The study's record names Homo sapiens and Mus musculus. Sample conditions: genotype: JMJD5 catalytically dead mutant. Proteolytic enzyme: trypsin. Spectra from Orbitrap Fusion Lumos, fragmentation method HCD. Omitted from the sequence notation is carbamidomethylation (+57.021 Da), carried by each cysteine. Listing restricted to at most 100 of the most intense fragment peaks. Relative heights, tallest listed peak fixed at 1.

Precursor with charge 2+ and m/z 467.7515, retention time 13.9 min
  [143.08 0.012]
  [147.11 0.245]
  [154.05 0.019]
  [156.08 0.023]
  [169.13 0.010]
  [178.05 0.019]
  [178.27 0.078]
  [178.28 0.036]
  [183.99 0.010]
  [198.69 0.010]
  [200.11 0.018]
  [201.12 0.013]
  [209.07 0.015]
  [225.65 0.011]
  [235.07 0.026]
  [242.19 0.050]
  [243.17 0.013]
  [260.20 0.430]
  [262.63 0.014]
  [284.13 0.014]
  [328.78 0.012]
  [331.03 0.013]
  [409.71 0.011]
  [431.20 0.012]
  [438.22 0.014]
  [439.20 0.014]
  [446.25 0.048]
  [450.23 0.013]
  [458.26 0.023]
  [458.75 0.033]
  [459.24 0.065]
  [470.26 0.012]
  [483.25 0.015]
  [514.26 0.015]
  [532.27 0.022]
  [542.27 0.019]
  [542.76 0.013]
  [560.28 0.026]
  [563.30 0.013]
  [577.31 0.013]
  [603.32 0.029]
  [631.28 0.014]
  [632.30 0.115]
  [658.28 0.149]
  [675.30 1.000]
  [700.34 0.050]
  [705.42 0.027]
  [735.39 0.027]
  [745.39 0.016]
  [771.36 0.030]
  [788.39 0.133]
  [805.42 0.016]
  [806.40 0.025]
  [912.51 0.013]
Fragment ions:
* 147.11 = y1 +K
* 260.20 = y2 +L
* 563.30 = y5 +STD
* 735.39 = y7 +TA
* 200.11 = b1 +[Carbamyl]-R
* 560.28 = b5
* 675.30 = b6 +D
* 788.39 = b7 +L
* 242.19 = y2-H2O
* 243.17 = y2-NH3
* 458.26 = y4-H2O
* 284.13 = b2-NH3
* 542.27 = b5-H2O
* 658.28 = b6-NH3
* 771.36 = b7-NH3
* 458.75 = prec-H2O²⁺
Leading candidate: [Carbamyl]-RTASTDLK, probability 0.90
Calculated mass: 933.4880 Da | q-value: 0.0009 | Protein: Rab11 family-interacting protein 1 (RAB11FIP1, Q6WKZ4) | Location: 277-284 | Organism: Homo sapiens | Precursor neutral mass: 933.488 Da